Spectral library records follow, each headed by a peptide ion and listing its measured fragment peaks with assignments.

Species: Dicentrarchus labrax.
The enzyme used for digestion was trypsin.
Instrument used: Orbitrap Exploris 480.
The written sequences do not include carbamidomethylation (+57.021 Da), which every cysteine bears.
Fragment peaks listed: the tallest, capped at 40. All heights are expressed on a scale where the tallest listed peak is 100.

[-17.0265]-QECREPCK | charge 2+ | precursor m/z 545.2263
{129.102, 52} <y1-H2O>;
{130.086, 27} <y1-NH3>;
{133.043, 20} <imm C(cam)>;
{147.113, 43} <y1>;
{175.119, 7};
{195.076, 4};
{199.108, 5};
{213.087, 5} <a2>;
{230.096, 8} <internal PC-CO>;
{233.606, 4};
{241.083, 6} <b2>;
{258.089, 12} <internal PC>;
{286.151, 7} <internal RE>;
{289.132, 5} <y2-H2O>;
{300.113, 4};
{307.143, 21} <y2>;
{329.634, 8};
{343.631, 11} <b5^2+>;
{401.113, 13} <b3>;
{404.196, 43} <y3>;
{416.676, 4} <y6-NH3^2+>;
{425.189, 17} <y6^2+>;
{499.721, 13};
{515.229, 8} <y4-H2O>;
{536.219, 7} <precursor-H2O^2+>;
{536.717, 9} <precursor-NH3^2+>;
{540.188, 3} <b4-NH3>;
{557.214, 26} <b4>;
{658.258, 29} <a5>;
{672.321, 4};
{686.256, 100} <b5>;
{689.338, 4} <y5>;
{783.312, 17} <b6>;
{800.337, 7};
{852.330, 12};
{915.344, 25} <a7>;
{943.339, 40} <b7>;
{960.369, 5};
{961.353, 19};
{962.342, 7}
Probability correct: 99%

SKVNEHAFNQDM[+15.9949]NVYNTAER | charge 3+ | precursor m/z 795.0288
{129.102, 45};
{175.119, 23} <y1>;
{216.134, 21} <b2>;
{375.197, 10} <y3>;
{476.244, 8} <y4>;
{578.310, 13};
{590.289, 30} <y5>;
{591.285, 8};
{594.257, 14};
{595.251, 7};
{635.789, 9} <b11^2+>;
{636.301, 11};
{638.280, 62};
{690.314, 14};
{692.298, 21};
{695.348, 12} <b6>;
{707.372, 7};
{709.310, 8} <b12^2+>;
{733.341, 10};
{734.342, 27};
{734.833, 7};
{736.334, 14} <y6-NH3>;
{750.354, 41};
{752.347, 21};
{753.353, 100} <y6>;
{763.330, 9};
{766.343, 19} <b13^2+>;
{767.360, 7};
{768.354, 7};
{772.408, 18};
{776.371, 36};
{777.373, 39};
{778.334, 13};
{852.416, 21} <y7>;
{913.451, 11} <b8>;
{966.462, 28} <y8>;
{1027.494, 11} <b9>;
{1084.966, 7};
{1113.501, 9} <y9>;
{1228.508, 9} <y10>
Probability correct: 99%

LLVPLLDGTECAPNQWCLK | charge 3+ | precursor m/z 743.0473
{120.081, 67};
{129.102, 31} <y1-H2O>;
{130.066, 16};
{130.086, 15} <y1-NH3>;
{133.043, 24} <imm C(cam)>;
{136.076, 36};
{147.113, 32} <y1>;
{159.093, 30} <imm W>;
{173.128, 19};
{175.119, 12};
{183.149, 22} <internal PL-CO>;
{187.144, 18};
{199.180, 59} <a2>;
{201.123, 22};
{211.144, 23} <internal PL>;
{227.175, 100} <b2>;
{249.125, 12};
{258.161, 12};
{260.197, 14} <y2>;
{277.118, 12};
{326.243, 18} <b3>;
{340.159, 12} <internal PNQ>;
{369.201, 12};
{420.227, 18} <y3>;
{439.256, 21} <internal PLLD>;
{473.234, 44} <y7^2+>;
{606.310, 20} <y4>;
{734.364, 14} <y5>;
{794.434, 12};
{795.404, 13};
{848.409, 19} <y6>;
{895.477, 27};
{945.462, 99} <y7>;
{1008.565, 21};
{1016.506, 17} <y8>;
{1137.602, 16};
{1176.519, 12} <y9>;
{1178.571, 15};
{1198.634, 12};
{1284.669, 16}
Probability correct: 99%

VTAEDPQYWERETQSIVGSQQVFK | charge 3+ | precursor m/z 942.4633
{120.081, 9} <imm F>;
{128.107, 18};
{129.102, 8} <y1-H2O>;
{136.076, 44} <imm Y>;
{145.097, 9} <internal TA-CO>;
{173.092, 21} <internal TA>;
{173.128, 48} <a2>;
{183.113, 40} <b2-H2O>;
{201.088, 12} <internal AE>;
{201.123, 38} <b2>;
{226.119, 16} <internal PQ>;
{254.150, 38} <b3-H2O>;
{293.113, 8};
{294.181, 20} <y2>;
{316.113, 20} <internal AED>;
{393.250, 8} <y3>;
{401.203, 9} <b4>;
{417.161, 17} <internal TAED>;
{516.231, 17} <b5>;
{736.406, 11} <y6>;
{793.421, 48} <y7>;
{868.455, 10} <y15^2+>;
{892.490, 50} <y8>;
{961.490, 19} <y16^2+>;
{1005.576, 9} <y9>;
{1022.575, 9};
{1023.567, 10};
{1043.033, 15} <y17^2+>;
{1092.608, 19} <y10>;
{1136.646, 10};
{1147.073, 12} <y19-NH3^2+>;
{1155.581, 100} <y19^2+>;
{1157.073, 33};
{1177.578, 10};
{1213.092, 19} <y20^2+>;
{1277.616, 14} <y21^2+>;
{1313.140, 28} <y22^2+>;
{1314.609, 12};
{1363.663, 8} <y23^2+>;
{1517.733, 8}
Probability correct: 99%

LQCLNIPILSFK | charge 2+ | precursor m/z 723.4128
{120.081, 80} <imm F>;
{129.102, 78} <y1-H2O>;
{130.086, 23} <y1-NH3>;
{131.118, 48};
{136.076, 48};
{147.113, 43} <y1>;
{159.092, 18};
{175.119, 53};
{183.149, 84};
{187.143, 19};
{201.124, 44};
{211.144, 37};
{215.139, 20};
{225.123, 22} <b2-NH3>;
{233.129, 26};
{242.150, 63} <b2>;
{246.127, 16};
{285.160, 32};
{381.215, 22} <y3>;
{388.164, 23} <internal CLN>;
{402.180, 27} <b3>;
{494.301, 15} <y4>;
{510.241, 22};
{636.375, 47};
{704.435, 100} <y6>;
{705.449, 30};
{717.408, 60};
{717.736, 69};
{718.073, 28};
{733.385, 16};
{759.365, 44};
{896.484, 23};
{897.500, 20};
{921.002, 16};
{921.503, 22};
{931.566, 29} <y8>;
{970.535, 42};
{1019.479, 71};
{1044.661, 18} <y9>;
{1204.677, 46} <y10>
Probability correct: 99%

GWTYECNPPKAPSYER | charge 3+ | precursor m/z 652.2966
{129.102, 8};
{130.065, 90};
{132.081, 71};
{133.043, 6} <imm C(cam)>;
{136.076, 21} <imm Y>;
{159.091, 12} <imm W>;
{175.119, 22} <y1>;
{187.086, 45};
{199.087, 8};
{216.113, 96} <a2>;
{219.112, 7};
{228.097, 11};
{237.123, 36} <internal TY-CO>;
{244.108, 100} <b2>;
{265.118, 22} <internal TY>;
{275.080, 11} <internal CN>;
{290.079, 7} <internal EC>;
{293.112, 8} <internal YE>;
{323.208, 21} <internal PPK>;
{327.146, 7} <b3-H2O>;
{345.155, 14} <b3>;
{394.160, 9} <internal TYE>;
{474.249, 13} <y8^2+>;
{522.776, 85} <y9^2+>;
{579.799, 10} <y10^2+>;
{659.813, 31} <y11^2+>;
{715.330, 11} <y12-H2O^2+>;
{715.829, 12} <y12-H2O^2+ 13C>;
{722.346, 36} <y6>;
{724.335, 47} <y12^2+>;
{805.867, 61} <y13^2+>;
{847.882, 9} <y14-NH3^2+>;
{850.443, 9} <y7>;
{856.391, 63} <y14^2+>;
{875.461, 6};
{904.411, 16};
{947.493, 51} <y8>;
{1044.546, 93} <y9>;
{1158.589, 17} <y10>;
{1318.619, 8} <y11>
Probability correct: 99%